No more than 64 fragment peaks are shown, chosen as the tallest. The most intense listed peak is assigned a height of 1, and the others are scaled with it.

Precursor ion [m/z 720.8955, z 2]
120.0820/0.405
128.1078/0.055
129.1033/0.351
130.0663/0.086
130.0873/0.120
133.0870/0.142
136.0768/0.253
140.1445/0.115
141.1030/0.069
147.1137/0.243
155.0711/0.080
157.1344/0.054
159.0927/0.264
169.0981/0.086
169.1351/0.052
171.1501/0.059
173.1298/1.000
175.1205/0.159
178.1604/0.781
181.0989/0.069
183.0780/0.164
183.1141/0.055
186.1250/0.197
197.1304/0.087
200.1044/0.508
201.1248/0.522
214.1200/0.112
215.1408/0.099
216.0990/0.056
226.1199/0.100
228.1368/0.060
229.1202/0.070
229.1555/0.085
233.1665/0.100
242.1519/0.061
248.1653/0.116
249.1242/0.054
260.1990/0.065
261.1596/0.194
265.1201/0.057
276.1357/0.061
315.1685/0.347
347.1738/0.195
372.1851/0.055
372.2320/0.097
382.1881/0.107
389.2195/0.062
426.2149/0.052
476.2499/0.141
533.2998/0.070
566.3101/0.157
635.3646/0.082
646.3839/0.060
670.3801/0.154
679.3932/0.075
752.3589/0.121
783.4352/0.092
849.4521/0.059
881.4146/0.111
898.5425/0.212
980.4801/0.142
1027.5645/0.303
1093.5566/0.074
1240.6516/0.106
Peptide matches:
1) TVNVPFHLALSDK | almost certain
Modifications: none
Chemical formula: C66H105N17O19
Monoisotopic mass: 1439.7773 Da
Error: -0.6 ppm
Protein's organism: Homo sapiens
Residues the ladder does not order: P5-F6, A9-D12
Annotated peaks: 120.0820: immonium F | 129.1033: y1-H2O | 130.0873: y1-NH3 | 147.1137: y1 | 173.1298: a2 | 183.1141: b2-H2O | 201.1248: b2 | 315.1685: b3 | 382.1881: internal PFH | 533.2998: y5 | 566.3101: internal PFHLA | 646.3839: y6 | 670.3801: y12++ | 679.3932: internal PFHLAL | 783.4352: y7 | 1027.5645: y9 | 1240.6516: y11

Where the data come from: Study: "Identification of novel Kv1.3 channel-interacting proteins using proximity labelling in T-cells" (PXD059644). This one is from Homo sapiens. Experimental condition: strain: Jurkat clone E6-1; material: cells; medium: RPMI-1640 with 10% FBS. Digestion enzyme: trypsin. Instrument used: Q Exactive. Processing: isotope clusters collapsed and converted to charge 1; other peaks left as measured.